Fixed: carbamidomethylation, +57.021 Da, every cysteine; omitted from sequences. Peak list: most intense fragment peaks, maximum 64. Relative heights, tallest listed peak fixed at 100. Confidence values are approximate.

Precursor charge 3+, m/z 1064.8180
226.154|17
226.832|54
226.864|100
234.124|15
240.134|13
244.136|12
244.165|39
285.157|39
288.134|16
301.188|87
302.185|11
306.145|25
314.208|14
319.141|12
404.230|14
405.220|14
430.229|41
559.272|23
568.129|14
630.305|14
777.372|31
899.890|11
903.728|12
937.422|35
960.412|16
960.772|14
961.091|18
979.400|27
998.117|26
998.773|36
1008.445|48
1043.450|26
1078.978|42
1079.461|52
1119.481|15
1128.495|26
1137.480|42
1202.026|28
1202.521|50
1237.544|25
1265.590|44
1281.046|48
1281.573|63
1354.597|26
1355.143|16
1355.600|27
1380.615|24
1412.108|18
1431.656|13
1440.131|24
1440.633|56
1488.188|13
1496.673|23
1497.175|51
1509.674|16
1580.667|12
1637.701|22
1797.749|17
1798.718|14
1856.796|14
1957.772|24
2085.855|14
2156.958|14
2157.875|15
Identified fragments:
mz,ion
226.15,y2-H2O
244.17,y2
285.16,int(LGN)
288.13,int(FSA-H2O)
301.19,y3
306.15,int(FSA)
314.21,b3
319.14,int(GNF)
430.23,y4
559.27,y5
630.31,y6
777.37,y7
937.42,y8
979.40,y17++
998.12,y27+++
1008.45,y9
1043.45,y18++
1119.48,y10-H2O
1128.50,y20++
1137.48,y10
1202.03,y21++
1202.52,y21++ iso1
1237.54,y22++
1265.59,y11
1281.05,y23++
1354.60,y24++
1380.62,y12
1440.13,y26++
1440.63,y26++ iso1
1496.67,y27++
1497.18,y27++ iso1
1509.67,y13
1580.67,y14
1637.70,y15
1797.75,y16
1957.77,y17
2085.86,y18
Sequence: TVLGNFSAFVAKCCGAEDKEACFAEEGPK
P(correct): 0.99
Other candidates: none
Modifications: only the fixed ones; Theoretical neutral mass: 3191.4362 Da; Precursor error: -1.3 ppm; Bond coverage: 24 of 28; Source protein: Albumin (ALB, A0A3Q2I2E9); Residues: 606-634; Protein's organism: Equus caballus; Order not shown by the fragments: T1-V2, G4-N5, V10-A11, P28-K29

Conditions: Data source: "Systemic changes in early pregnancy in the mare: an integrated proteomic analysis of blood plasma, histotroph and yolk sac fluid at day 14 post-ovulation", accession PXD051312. Source species: Equus caballus. Recorded for this sample: health: non-pregnant; time: day 14 post-ovulation. Cleaved with trypsin. Fragmentation: HCD.